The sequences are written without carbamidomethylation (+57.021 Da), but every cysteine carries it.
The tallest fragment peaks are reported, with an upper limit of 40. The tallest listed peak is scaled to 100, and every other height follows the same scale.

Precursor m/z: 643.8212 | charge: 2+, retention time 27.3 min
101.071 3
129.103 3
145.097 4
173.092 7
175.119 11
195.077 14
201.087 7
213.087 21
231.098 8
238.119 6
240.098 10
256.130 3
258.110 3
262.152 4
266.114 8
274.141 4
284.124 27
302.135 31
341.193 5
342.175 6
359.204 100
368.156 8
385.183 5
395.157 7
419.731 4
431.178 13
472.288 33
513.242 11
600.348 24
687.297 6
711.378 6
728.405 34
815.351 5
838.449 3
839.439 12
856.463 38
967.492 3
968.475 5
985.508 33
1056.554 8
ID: [Acetyl]-STAEQQQLPSR (99%)
Mass error: +1.2 ppm
Matched intensity: 89%
Bond coverage: 9 of 10
Source protein: SMP domain-containing protein (SMACR_03184, A0A8S9A5M4)
Position in protein: 2-12
Organism: Sordaria macrospora
Neutral mass: 1285.628 Da
Residues the ladder does not order: S1-T2
Fragment matches:
101.071 → imm Q
145.097 → int(TA-CO)
173.092 → int(TA)
175.119 → y1
201.087 → int(AE)
213.087 → b2-H2O
231.098 → b2
240.098 → int(EQ-H2O)
258.110 → int(EQ)
262.152 → y2
274.141 → a3
284.124 → b3-H2O
302.135 → b3
341.193 → y3-H2O
342.175 → y3-NH3
359.204 → y3
385.183 → int(QQQ)
419.731 → y7-H2O++
431.178 → b4
472.288 → y4
600.348 → y5
687.297 → b6
711.378 → y6-NH3
728.405 → y6
815.351 → b7
838.449 → y7-H2O
839.439 → y7-NH3
856.463 → y7
967.492 → y8-H2O
968.475 → y8-NH3
985.508 → y8
1056.554 → y9

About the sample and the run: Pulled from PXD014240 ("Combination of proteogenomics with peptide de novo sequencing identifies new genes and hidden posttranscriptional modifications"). The sample was taken from Sordaria macrospora. The sample: strain: R19027 (wild type); genotype: wild type; genome: PRJNA391581; material: mycelium; time: 7 days; medium: BMM liquid medium; method: trypsin digestion, pH 8. The protease used was trypsin.